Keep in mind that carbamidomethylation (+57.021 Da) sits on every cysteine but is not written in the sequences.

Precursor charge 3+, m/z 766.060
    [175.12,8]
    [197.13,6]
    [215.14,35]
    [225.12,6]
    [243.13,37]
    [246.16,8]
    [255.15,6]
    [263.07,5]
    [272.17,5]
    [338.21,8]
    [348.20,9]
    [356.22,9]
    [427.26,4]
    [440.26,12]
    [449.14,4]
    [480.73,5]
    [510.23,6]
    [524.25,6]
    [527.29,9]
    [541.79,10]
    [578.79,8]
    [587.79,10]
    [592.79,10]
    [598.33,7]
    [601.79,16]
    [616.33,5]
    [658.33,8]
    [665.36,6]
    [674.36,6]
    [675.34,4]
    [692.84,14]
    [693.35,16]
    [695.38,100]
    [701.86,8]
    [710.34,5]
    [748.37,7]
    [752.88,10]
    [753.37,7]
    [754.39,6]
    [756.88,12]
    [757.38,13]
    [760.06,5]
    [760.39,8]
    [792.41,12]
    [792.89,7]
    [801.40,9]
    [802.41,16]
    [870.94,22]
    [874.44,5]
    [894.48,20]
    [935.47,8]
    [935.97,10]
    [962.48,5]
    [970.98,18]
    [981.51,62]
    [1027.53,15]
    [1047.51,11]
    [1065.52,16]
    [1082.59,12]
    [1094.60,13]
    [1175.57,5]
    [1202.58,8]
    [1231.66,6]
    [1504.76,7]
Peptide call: ELIAEHVGTDHLSQAPASPAPR
Conf.: 99%
Mods: none
Chemical formula: C99H158N30O33
Calculated monoisotopic mass: 2295.1608 Da
Bonds covered: 16 of 21
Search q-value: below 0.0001
Taxon: Frankia alni
Observed mass: 2295.158 Da
Fragment annotation: [(695.38, "y7"), (981.51, "y10"), (243.13, "b2"), (215.14, "a2"), (870.94, "y17++"), (894.48, "y9"), (970.98, "y19++"), (1065.52, "b10"), (802.41, "y16++"), (601.79, "b11++"), (693.35, "b6"), (1027.53, "y20++"), (692.84, "b13-H2O++"), (757.38, "b14-H2O++ isotope"), (1094.60, "y11"), (756.88, "b14-H2O++"), (440.26, "y4"), (1047.51, "b10-H2O"), (592.79, "b11-H2O++"), (935.97, "y18++ isotope"), (752.88, "y15++"), (801.40, "b15++"), (348.20, "y7++"), (527.29, "y5"), (356.22, "b3"), (175.12, "y1"), (760.39, "prec-NH3+++"), (701.86, "b13++"), (658.33, "b12++"), (338.21, "b3-H2O"), (1202.58, "b11"), (935.47, "y18++"), (598.33, "y6"), (792.89, "b15-NH3++"), (1504.76, "y15"), (225.12, "b2-H2O"), (255.15, "y2-NH3"), (1231.66, "y12"), (665.36, "a6"), (760.06, "prec-H2O+++"), (272.17, "y2"), (962.48, "y19-NH3++"), (616.33, "y12++"), (675.34, "b6-H2O"), (427.26, "b4")]

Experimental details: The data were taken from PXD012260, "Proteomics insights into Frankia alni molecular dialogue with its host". organism=Frankia alni ACN14a. Proteomic profiling of the nitrogen-fixing actinobacterium Frankia alni ACN14a to define proteins involved in its molecular dialogue with its actinorhizal plant host. The sample: strain: ACN14a. The protease used was trypsin. Mass spectrometer: Q Exactive.